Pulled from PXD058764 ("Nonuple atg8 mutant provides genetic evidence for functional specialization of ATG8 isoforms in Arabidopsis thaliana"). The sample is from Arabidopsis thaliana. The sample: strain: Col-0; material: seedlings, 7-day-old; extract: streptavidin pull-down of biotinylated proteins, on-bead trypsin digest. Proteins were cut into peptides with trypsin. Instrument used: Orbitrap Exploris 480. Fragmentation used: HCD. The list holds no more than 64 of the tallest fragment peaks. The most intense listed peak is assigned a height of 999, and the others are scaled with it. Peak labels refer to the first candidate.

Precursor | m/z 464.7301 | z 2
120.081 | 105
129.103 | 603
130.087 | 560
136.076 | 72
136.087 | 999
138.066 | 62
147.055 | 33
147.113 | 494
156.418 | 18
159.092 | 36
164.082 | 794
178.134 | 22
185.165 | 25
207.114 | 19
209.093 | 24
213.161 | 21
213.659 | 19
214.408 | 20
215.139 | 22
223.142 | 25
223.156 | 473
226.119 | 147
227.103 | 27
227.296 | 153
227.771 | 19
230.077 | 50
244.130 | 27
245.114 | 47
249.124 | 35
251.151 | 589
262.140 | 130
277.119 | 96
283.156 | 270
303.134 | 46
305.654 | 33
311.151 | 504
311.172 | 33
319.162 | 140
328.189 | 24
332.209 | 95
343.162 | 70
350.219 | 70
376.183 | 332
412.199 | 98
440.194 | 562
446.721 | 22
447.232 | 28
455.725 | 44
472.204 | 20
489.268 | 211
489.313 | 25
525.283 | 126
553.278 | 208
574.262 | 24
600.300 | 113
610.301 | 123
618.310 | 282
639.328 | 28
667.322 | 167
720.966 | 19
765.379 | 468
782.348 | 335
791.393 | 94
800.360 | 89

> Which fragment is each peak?
147.113 y1
262.140 y2
319.162 y3
376.183 y4
489.268 y5
618.310 y6
765.379 y7
164.082 b1
311.151 b2
440.194 b3
553.278 b4
610.301 b5
305.654 b5^2
667.322 b6
782.348 b7
129.103 y1-H2O
130.087 y1-NH3
244.130 y2-H2O
245.114 y2-NH3
600.300 y6-H2O
136.087 a1
283.156 a2
412.199 a3
525.283 a4
639.328 a6
455.725 precursor-H2O^2
230.077 int(GGD)
249.124 int(FE-CO)
277.119 int(FE)
343.162 int(IGGD)
120.081 imm F

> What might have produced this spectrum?
1. [Delta:H(2)C(2)]-HFEIGGDK, 0.85